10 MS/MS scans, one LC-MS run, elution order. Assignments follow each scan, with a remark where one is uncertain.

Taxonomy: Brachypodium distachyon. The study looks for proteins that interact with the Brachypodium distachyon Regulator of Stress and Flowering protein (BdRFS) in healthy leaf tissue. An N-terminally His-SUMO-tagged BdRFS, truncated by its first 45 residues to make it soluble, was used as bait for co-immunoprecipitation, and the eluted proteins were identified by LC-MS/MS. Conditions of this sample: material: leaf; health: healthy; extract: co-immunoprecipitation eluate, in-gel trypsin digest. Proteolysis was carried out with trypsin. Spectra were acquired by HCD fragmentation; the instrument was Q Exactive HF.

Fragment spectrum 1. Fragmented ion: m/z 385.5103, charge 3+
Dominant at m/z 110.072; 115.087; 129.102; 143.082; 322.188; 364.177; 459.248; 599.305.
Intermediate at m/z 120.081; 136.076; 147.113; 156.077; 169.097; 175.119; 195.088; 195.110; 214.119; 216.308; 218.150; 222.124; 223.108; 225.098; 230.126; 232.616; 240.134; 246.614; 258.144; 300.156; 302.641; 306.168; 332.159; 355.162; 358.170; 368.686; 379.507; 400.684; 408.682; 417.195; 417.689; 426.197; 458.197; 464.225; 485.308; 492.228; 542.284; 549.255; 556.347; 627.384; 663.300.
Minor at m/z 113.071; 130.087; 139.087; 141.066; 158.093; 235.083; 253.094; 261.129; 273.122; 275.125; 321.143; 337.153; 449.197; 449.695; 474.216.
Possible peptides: none found

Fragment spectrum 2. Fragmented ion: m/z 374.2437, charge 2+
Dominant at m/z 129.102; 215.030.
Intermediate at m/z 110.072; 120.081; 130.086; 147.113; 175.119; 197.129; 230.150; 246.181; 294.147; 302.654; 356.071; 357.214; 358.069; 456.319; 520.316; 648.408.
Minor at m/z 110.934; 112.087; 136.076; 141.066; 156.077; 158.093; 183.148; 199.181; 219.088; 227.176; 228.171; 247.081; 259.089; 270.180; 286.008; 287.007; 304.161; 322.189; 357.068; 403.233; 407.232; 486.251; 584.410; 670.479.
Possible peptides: none found

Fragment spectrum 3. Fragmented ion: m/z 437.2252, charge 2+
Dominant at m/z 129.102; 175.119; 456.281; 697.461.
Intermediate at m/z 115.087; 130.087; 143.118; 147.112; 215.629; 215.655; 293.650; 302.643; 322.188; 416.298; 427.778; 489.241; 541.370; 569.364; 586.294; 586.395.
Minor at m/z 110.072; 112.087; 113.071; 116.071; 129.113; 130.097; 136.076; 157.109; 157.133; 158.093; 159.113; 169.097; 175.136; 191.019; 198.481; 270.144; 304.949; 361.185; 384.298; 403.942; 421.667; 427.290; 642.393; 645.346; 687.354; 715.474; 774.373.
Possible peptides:
- VSTPQADR 95%
Calculated monoisotopic mass: 872.4352 Da | Organism: Brachypodium distachyon
Ion assignments: 112.087 [Imm-R-NH3], 129.113 [Imm-R], 157.109 [y1-H2O], 158.093 [y1-NH3], 159.113 [a2], 169.097 [b2-H2O], 175.119 [y1], 270.144 [b3-H2O], 293.650 [y5²⁺], 361.185 [y3], 489.241 [y4], 586.294 [y5], 774.373 [y7]

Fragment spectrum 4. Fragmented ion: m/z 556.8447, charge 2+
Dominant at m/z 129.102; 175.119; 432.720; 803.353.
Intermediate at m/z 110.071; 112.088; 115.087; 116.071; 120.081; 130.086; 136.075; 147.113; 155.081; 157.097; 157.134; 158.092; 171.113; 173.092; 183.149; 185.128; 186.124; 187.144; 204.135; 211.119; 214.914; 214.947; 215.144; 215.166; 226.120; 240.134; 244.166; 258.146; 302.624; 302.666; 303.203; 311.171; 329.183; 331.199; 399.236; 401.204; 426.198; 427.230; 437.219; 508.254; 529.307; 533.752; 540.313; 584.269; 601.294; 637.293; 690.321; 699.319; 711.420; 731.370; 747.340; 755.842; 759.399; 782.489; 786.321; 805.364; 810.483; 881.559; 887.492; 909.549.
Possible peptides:
- LREAGAIVVGK 90%
Calculated monoisotopic mass: 1111.6713 Da | Organism: Brachypodium distachyon
Ion assignments: 112.088 [Imm-R-NH3], 129.102 [y1-H2O], 130.086 [y1-NH3], 147.113 [y1], 186.124 [y2-H2O], 204.135 [y2], 303.203 [y3], 399.236 [b3], 711.420 [b7], 782.489 [a8], 810.483 [b8], 881.559 [a9], 909.549 [b9]

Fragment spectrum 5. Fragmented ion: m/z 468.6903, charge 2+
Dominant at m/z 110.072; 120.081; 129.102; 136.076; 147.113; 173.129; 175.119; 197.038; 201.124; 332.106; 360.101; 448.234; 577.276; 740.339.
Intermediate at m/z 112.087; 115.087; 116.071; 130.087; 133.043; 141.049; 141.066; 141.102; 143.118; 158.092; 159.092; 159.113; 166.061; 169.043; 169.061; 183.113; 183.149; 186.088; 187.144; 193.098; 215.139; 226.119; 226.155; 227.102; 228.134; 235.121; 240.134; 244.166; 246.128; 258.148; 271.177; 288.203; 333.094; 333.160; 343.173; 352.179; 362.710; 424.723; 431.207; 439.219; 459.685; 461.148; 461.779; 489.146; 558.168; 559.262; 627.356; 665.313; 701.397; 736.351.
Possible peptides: unidentified

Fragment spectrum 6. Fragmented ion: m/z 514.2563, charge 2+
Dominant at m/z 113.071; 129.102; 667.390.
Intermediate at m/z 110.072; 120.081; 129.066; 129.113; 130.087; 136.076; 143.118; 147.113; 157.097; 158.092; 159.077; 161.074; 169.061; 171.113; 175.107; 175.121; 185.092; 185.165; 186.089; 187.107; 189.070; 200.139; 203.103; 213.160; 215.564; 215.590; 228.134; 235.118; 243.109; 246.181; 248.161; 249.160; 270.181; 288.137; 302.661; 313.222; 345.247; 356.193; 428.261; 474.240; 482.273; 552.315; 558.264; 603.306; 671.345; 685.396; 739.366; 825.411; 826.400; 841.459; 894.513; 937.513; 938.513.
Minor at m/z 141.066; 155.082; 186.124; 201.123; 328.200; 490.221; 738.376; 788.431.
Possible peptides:
- TTSADITYR 75%
- none of these 25%
Ion assignments: 129.113 [Imm-R], 136.076 [Imm-Y], 158.092 [y1-NH3], 175.107 [a2], 175.121 [y1], 185.092 [b2-H2O], 203.103 [b2], 552.315 [y4], 738.376 [y6], 825.411 [y7]

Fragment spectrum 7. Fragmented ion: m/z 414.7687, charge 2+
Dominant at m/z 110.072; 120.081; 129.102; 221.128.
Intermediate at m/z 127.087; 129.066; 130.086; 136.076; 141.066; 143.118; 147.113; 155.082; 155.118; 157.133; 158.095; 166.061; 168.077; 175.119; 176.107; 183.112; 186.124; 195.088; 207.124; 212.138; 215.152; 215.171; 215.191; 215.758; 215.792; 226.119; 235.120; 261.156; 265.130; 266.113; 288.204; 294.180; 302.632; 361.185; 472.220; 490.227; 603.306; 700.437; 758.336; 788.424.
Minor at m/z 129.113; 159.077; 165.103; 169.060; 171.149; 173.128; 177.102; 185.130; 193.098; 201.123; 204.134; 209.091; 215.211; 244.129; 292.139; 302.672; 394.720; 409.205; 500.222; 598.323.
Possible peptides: no reliable match

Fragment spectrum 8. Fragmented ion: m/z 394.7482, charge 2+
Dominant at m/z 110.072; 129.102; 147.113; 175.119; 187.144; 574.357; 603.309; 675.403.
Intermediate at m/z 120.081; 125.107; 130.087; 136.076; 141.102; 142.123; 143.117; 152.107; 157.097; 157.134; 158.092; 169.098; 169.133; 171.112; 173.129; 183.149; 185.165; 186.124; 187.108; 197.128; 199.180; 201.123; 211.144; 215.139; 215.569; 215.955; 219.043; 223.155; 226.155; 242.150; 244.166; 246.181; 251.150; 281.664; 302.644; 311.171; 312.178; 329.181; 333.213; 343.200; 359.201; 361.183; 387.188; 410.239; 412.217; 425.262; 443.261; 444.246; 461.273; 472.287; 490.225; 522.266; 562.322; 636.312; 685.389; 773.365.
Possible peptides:
- LTLQSVK 98%
Calculated monoisotopic mass: 787.4804 Da | Organism: Brachypodium distachyon
Ion assignments: 129.102 [y1-H2O], 130.087 [y1-NH3], 147.113 [y1], 187.144 [a2], 197.128 [b2-H2O], 215.139 [b2], 246.181 [y2], 311.171 [internal LQS-H2O], 329.181 [internal LQS], 333.213 [y3], 343.200 [internal TLQ], 443.261 [y4-H2O], 444.246 [y4-NH3], 461.273 [y4], 574.357 [y5], 675.403 [y6]

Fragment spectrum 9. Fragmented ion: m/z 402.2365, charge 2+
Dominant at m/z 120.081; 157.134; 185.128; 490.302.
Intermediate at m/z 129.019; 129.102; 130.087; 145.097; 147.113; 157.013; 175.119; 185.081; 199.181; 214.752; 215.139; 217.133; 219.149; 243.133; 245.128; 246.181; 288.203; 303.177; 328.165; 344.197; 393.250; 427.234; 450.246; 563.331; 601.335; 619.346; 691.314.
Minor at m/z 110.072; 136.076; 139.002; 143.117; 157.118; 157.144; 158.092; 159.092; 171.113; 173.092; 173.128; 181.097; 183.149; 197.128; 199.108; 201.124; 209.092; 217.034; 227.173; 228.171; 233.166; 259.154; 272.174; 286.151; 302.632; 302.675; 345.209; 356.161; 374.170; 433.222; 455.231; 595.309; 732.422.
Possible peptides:
- ALEPFVK 95%
Calculated monoisotopic mass: 802.4589 Da | Organism: Brachypodium distachyon
Ion assignments: 120.081 [Imm-F], 129.102 [y1-H2O], 130.087 [y1-NH3], 147.113 [y1], 157.134 [a2], 185.128 [b2], 215.139 [internal LE-CO], 217.133 [internal PF-CO], 228.171 [y2-H2O], 243.133 [internal LE], 245.128 [internal PF], 246.181 [y2], 344.197 [internal PFV], 356.161 [internal EPF-H2O], 374.170 [internal EPF], 393.250 [y3], 490.302 [y4], 601.335 [y5-H2O], 619.346 [y5], 732.422 [y6]

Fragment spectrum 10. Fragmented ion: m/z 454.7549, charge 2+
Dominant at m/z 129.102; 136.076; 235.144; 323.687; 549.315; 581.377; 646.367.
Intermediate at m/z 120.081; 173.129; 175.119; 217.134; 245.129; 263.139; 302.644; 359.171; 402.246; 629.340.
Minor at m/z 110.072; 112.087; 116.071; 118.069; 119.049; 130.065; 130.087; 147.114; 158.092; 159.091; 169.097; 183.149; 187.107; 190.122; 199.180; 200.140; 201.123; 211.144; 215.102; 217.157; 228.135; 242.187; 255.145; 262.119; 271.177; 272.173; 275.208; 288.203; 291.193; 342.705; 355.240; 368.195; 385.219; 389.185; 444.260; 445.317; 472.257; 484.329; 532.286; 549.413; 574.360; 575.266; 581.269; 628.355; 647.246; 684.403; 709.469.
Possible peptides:
- YVPFNLR 90%
Calculated monoisotopic mass: 907.4916 Da | Organism: Brachypodium distachyon
Ion assignments: 112.087 [Imm-R-NH3], 120.081 [Imm-F], 136.076 [Imm-Y], 158.092 [y1-NH3], 175.119 [y1], 200.140 [internal NL-CO], 228.135 [internal NL], 235.144 [a2], 245.129 [b2-H2O], 262.119 [internal FN], 263.139 [b2], 271.177 [y2-NH3], 288.203 [y2], 323.687 [y5²⁺], 359.171 [internal PFN], 385.219 [y3-NH3], 402.246 [y3], 472.257 [internal PFNL], 532.286 [y4-NH3], 549.315 [y4], 629.340 [y5-NH3], 646.367 [y5]